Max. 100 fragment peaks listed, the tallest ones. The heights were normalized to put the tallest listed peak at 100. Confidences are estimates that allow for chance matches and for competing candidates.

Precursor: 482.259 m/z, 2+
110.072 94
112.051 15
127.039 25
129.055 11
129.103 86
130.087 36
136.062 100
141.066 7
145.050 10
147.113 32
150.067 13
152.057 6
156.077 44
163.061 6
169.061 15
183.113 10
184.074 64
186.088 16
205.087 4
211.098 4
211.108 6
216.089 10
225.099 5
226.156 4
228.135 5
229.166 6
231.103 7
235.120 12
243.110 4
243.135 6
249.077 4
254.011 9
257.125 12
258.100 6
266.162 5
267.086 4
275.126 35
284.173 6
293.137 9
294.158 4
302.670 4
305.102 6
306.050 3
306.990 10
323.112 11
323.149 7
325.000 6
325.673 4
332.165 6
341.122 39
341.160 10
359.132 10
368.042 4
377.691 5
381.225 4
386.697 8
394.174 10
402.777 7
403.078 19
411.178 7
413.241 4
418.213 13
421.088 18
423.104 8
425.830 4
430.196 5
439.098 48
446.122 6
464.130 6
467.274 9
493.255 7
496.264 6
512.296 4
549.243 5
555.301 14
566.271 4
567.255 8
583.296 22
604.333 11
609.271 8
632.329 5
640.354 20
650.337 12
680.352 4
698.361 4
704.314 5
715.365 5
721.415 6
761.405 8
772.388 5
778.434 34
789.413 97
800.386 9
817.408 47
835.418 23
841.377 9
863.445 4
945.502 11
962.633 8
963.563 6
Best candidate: GQGPRSPHK, probability 99%
Modified residues: none
Molecular formula: C40H66N16O12
Theoretical neutral mass: 962.5046 Da
Share of listed intensity explained: 38%
Backbone bonds with an ion: 6 of 8
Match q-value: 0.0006
Neutral mass: 962.503 Da
Fragment matches: 147.113 y1, 284.173 y2, 381.225 y3, 721.415 y6, 778.434 y7, 186.088 b2, 243.110 b3, 496.264 b5, 583.296 b6, 680.352 b7, 817.408 b8, 129.103 y1-18, 130.087 y1-17, 266.162 y2-18, 761.405 y7-17, 169.061 b2-17, 225.099 b3-18, 566.271 b6-17, 332.165 b7-17^2, 800.386 b8-17, 555.301 a6, 789.413 a8, 110.072 imm. H

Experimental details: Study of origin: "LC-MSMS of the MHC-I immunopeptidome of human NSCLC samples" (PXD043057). Biological source: Homo sapiens. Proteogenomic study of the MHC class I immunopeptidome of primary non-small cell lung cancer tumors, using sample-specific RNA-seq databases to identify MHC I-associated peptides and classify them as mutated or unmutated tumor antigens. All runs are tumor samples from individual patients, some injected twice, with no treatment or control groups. Experimental condition: material: lung tumor tissue; clinical group: non-small cell lung carcinoma; extract: MHC class I immunoprecipitation (W6/32), eluted peptides. Digestion: none; peptides measured without protease treatment. The spectra were recorded on orbitrap.